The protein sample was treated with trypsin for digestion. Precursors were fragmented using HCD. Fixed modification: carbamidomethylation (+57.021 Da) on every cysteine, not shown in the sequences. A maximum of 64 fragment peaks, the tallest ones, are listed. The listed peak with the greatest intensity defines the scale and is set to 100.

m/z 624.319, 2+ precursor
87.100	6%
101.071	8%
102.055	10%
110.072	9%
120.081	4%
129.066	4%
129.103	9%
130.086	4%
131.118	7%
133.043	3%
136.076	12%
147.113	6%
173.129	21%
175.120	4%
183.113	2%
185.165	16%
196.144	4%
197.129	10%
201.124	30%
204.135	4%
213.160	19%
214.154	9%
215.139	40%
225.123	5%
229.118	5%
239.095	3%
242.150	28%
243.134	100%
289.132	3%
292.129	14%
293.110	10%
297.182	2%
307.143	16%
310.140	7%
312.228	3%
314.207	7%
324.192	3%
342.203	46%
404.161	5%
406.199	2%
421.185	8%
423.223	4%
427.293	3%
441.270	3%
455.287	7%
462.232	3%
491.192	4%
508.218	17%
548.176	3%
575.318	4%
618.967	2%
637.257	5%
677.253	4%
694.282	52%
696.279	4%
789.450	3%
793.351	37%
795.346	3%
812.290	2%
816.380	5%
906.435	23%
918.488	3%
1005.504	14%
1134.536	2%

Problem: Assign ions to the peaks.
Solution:
102.055,E immonium
129.103,y(1)-H2O
130.086,y(1)-NH3
133.043,C(cam) immonium
147.113,y(1)
185.165,int VL-CO
201.124,int EV-CO
213.160,int VL
215.139,a(2)
225.123,b(2)-H2O
229.118,int EV
243.134,b(2)
289.132,y(2)-H2O
307.143,y(2)
312.228,int VLV
314.207,a(3)
324.192,b(3)-H2O
342.203,b(3)
404.161,y(3)-NH3
421.185,y(3)
427.293,a(4)
441.270,int EVLV
455.287,b(4)
491.192,y(4)-NH3
508.218,y(4)
637.257,y(5)
677.253,y(6)-NH3
694.282,y(6)
793.351,y(7)
906.435,y(8)
1005.504,y(9)
1134.536,y(10)

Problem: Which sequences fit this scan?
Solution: {"LEVLVGESNCK": "99%"}

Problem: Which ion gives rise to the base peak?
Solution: The peak at m/z 243.134 belongs to b(2), i.e. the first 2 residues (LE), charge 1+.